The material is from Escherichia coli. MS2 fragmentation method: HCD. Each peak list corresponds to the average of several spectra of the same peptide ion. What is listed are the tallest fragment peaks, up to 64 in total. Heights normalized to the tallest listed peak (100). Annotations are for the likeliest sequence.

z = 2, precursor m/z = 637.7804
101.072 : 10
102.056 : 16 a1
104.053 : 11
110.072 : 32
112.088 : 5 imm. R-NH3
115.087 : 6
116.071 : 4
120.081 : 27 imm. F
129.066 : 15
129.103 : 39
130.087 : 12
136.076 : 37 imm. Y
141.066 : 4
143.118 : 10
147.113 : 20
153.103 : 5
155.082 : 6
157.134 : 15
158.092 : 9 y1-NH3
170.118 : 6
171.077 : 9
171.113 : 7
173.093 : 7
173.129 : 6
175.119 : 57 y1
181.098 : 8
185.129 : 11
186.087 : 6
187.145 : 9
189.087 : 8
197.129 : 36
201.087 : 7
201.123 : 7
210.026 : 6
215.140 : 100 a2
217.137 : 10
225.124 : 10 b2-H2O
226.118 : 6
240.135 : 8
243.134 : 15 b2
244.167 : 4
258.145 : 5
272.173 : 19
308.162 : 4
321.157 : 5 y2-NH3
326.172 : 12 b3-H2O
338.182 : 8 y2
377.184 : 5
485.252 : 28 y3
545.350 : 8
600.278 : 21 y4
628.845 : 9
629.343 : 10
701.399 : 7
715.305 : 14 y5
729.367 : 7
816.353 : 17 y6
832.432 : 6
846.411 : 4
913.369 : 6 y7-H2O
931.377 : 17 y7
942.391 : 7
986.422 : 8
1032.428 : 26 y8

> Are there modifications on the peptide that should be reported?
Yes, modified as follows: formylation on S4.

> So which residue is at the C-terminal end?
R (arginine).

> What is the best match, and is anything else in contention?
EITS[Formyl]TDDFYR, 98%

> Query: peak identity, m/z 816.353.
Assignment for m/z 816.353: y6, i.e. the last 6 residues (TDDFYR), charge 1+.

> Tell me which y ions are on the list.
y1, y2, y3, y4, y5, y6, y7 and y8.

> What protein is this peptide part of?
Pyruvate kinase I (pykF, P0AD61), residues 422 to 431.